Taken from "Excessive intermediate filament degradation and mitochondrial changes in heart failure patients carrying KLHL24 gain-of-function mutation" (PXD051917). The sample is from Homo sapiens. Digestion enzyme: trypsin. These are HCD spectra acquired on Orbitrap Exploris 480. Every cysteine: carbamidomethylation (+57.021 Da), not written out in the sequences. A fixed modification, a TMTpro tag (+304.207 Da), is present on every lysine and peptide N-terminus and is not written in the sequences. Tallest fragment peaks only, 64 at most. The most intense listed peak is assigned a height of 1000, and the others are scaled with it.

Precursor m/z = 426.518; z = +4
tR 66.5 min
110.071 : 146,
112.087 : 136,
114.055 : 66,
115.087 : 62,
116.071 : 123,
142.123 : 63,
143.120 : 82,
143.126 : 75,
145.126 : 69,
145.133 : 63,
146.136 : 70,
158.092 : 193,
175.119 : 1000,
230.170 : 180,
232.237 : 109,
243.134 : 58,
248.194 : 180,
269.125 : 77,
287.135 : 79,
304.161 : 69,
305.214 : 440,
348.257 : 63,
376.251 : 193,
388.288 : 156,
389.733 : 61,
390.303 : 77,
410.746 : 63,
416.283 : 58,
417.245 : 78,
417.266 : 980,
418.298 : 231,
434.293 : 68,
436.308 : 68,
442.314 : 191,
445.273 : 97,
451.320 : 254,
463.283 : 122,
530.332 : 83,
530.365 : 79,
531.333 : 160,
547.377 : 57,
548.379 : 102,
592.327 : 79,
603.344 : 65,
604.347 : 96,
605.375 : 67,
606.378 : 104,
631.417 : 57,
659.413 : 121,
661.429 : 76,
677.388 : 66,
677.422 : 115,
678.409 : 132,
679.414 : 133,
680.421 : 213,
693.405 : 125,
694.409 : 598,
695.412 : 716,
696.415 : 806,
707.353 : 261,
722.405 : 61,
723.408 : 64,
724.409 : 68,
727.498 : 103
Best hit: ASEDLKK
Assignment confidence: fairly confident, 90%
Mods: only the fixed ones; Molecular formula: C57[13C]21H134N12[15N]6O22; Calculated monoisotopic mass: 1702.0447 Da; Share of listed intensity explained: 17%; Bonds covered: 6 of 6
Ions assigned: 305.21 = cleaved tag, 707.35 = b4, 451.32 = y1, 376.25 = b1, 442.31 = y2²⁺, 463.28 = b2, 445.27 = b2-H2O, 592.33 = b3, 434.29 = y1-NH3, 348.26 = a1